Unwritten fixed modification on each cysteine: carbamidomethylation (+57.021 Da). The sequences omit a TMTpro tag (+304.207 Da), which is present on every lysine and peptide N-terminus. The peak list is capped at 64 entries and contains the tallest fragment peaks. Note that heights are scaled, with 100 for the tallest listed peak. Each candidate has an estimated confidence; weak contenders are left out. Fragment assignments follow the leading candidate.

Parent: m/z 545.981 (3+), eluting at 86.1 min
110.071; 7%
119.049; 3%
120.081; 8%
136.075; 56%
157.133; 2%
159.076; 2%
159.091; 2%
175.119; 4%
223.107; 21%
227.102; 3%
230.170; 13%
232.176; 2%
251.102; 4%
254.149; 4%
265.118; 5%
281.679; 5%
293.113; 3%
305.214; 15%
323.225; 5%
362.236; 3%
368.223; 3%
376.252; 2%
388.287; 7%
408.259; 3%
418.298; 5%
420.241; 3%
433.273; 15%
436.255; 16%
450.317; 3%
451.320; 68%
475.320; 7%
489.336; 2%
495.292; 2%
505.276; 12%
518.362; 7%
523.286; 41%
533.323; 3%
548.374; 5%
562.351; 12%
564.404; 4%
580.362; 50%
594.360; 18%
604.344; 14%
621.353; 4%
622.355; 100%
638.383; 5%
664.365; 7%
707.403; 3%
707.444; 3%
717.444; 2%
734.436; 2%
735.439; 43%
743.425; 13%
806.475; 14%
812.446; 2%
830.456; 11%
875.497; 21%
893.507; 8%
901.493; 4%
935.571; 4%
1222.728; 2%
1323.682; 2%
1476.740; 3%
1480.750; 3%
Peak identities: 451.320 [y1 +K] | 580.362 [y2 +E] | 743.425 [y3 +Y] | 830.456 [y4 +S] | 901.493 [y5 +A] | 436.255 [b1 +M] | 523.286 [b2 +S] | 622.355 [b3 +V] | 735.439 [b4 +L] | 806.475 [b5 +A] | 893.507 [b6 +S] | 562.351 [y2-H2O] | 281.679 [y2-H2O++] | 812.446 [y4-H2O] | 505.276 [b2-H2O] | 604.344 [b3-H2O] | 875.497 [b6-H2O] | 408.259 [a1] | 495.292 [a2] | 594.360 [a3] | 707.444 [a4] | 159.076 [internal-AS] | 223.107 [internal-SY-CO] | 251.102 [internal-SY] | 265.118 [internal-YE-CO] | 293.113 [internal-YE] | 136.075 [imm. Y] | 305.214 [intact tag]
Candidate: MSVLASYEK
Conf.: confident, 99%
PTMs: only the fixed ones | Share of listed intensity explained: 78% | Precursor neutral mass: 1634.921 Da

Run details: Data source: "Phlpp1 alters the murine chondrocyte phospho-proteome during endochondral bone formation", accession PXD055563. The material is from Mus musculus. Recorded for this sample: material: chondrocytes; extract: total protein (unenriched); fraction: 02. Enzymatic digestion was performed using trypsin. Spectrometer: Orbitrap Fusion Lumos.